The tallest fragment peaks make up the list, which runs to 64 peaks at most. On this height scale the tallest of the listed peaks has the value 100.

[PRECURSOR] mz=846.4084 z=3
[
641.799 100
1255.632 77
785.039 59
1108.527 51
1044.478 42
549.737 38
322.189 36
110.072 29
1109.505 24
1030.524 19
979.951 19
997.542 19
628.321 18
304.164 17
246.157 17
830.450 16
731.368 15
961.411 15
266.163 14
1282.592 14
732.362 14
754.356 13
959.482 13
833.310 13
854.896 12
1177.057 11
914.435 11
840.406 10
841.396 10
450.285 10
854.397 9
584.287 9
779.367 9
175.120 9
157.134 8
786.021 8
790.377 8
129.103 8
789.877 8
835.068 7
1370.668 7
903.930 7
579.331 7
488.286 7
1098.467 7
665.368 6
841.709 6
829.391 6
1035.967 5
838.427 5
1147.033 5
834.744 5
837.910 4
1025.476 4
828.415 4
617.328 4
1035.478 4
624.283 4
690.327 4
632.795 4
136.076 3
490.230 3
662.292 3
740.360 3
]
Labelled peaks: b_11²⁺ = 641.799; y_11 = 1255.632; y_20³⁺ = 785.039; y_19²⁺ = 1108.527; y_18²⁺ = 1044.478; b_3 = 322.189; Imm-H = 110.072; y_9 = 1030.524; y_17²⁺ = 979.951; y_11²⁺ = 628.321; y_2 = 246.157; y_7 = 830.450; y_6 = 731.368; int HK = 266.163; b_11 = 1282.592; b_13²⁺ = 754.356; y_8 = 959.482; b_15²⁺ M+1 = 854.896; y_20²⁺ = 1177.057; y_16²⁺ = 914.435; parent-H2O³⁺ = 840.406; b_4 = 450.285; b_15²⁺ = 854.397; b_10²⁺ = 584.287; y_1 = 175.120; a_2 = 157.134; b_14²⁺ M+1 = 790.377; b_14²⁺ = 789.877; y_12 = 1370.668; b_16²⁺ = 903.930; b_5 = 579.331; y_4 = 488.286; y_18-NH3²⁺ = 1035.967; b_18²⁺ = 1025.476; y_5 = 617.328; y_18-H2O²⁺ = 1035.478; b_12²⁺ = 690.327; b_11-H2O²⁺ = 632.795
ID: AIHKEMGREDDPQAEVNELEAR - very strong, 99%
Modified residues: none
Elemental formula: C104H169N33O39S
Mass error: +2.3 ppm
Intensity explained: 74%
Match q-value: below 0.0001
Source protein: Lon protease (lon, Q72CE6)
Residues: 248-269
Residues the ladder does not order: A1-I2, G7-D10, L19-E20

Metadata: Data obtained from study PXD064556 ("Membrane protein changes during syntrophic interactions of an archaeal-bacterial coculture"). Organisms in this study: Nitratidesulfovibrio vulgaris str. Hildenborough and Methanococcus maripaludis S2. Sample details: material: whole cells; medium: CCMA medium, anaerobic, 37 °C; time: stationary phase. Proteolytic enzyme: trypsin. Acquisition: HCD on Orbitrap Exploris 480.